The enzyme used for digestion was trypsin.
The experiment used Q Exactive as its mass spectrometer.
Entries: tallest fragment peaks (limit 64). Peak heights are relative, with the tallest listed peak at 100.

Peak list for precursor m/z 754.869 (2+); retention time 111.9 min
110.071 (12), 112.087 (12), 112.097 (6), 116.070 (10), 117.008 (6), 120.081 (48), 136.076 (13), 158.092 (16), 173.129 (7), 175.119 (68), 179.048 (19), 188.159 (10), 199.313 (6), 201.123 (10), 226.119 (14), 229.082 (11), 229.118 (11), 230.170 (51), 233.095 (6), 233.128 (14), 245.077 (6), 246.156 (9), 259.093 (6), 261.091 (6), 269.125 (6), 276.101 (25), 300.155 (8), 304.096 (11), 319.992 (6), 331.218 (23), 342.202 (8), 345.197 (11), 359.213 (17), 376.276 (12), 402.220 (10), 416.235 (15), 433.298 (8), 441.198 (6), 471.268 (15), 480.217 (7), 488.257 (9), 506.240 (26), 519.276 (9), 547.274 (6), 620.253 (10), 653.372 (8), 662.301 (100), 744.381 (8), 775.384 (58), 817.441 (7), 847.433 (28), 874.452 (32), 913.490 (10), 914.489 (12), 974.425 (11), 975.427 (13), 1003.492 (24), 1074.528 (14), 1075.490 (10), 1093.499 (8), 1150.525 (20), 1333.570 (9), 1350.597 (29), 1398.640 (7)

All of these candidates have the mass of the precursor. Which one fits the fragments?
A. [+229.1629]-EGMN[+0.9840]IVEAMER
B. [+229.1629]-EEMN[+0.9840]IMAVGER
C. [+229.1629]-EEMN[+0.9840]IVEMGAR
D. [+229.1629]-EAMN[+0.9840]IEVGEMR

Option A. Count of matched b and y ions: 13 for A, 4 for B, 5 for C and 4 for D.

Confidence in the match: confident
Matched peaks:
y1 +R	175.12
y4 +AME	506.24
y7 +IVE	847.43
y9 +MN[+0.9840]	1093.50
y10 +G	1150.53
b1 +[+229.1629]-E	359.21
b2 +G	416.24
b3 +M	547.27
b4 +N[+0.9840]	662.30
b5 +I	775.38
b6 +V	874.45
b7 +E	1003.49
b8 +A	1074.53
y1-NH3	158.09
y9-H2O	1075.49
a1	331.22
a3	519.28
internal N[+0.9840]I-CO	201.12
internal N[+0.9840]I	229.12
internal ME-CO	233.10
internal ME	261.09
internal VEA	300.16
internal GMN[+0.9840]	304.10
internal IVE	342.20
immonium R-NH3	112.09
cleaved tag	230.17